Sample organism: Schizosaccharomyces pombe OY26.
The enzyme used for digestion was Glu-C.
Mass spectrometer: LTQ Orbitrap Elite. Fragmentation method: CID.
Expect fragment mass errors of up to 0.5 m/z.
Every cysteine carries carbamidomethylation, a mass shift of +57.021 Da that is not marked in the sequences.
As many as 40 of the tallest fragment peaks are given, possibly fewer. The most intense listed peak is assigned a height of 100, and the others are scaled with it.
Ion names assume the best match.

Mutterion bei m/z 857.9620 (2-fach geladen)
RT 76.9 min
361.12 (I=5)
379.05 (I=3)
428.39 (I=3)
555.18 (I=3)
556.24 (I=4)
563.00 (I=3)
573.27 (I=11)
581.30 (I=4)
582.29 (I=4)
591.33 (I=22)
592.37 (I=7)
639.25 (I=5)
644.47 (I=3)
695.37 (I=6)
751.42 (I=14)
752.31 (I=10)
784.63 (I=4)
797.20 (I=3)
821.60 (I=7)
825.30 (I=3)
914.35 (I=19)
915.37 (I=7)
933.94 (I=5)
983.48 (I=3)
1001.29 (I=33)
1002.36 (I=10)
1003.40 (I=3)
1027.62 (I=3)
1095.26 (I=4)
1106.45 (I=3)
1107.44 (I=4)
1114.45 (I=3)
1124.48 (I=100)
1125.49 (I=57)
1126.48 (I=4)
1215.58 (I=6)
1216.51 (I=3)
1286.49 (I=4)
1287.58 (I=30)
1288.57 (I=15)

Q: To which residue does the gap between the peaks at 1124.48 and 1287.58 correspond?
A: Here the gap is 163.10, a match for tyrosine (Y) with its residue mass of 163.06.

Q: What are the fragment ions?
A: 428.39 [b4], 573.27 [b5-H2O], 581.30 [y4], 591.33 [b5], 592.37 [b5 iso1], 644.47 [y10++], 751.42 [y6], 914.35 [y7], 915.37 [y7 iso1], 1027.62 [y8], 1106.45 [y9-H2O], 1107.44 [y9-NH3], 1124.48 [y9], 1125.49 [y9 iso1], 1287.58 [y10], 1288.57 [y10 iso1]

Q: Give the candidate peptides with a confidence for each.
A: {"VLSKYPIYGLRYNE": 0.99}

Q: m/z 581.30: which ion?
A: The m/z 581.30 peak is y4, meaning the last 4 residues (RYNE), charge 1+.

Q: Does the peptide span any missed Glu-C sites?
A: The peptide contains none.

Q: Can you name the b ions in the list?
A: b4 and b5.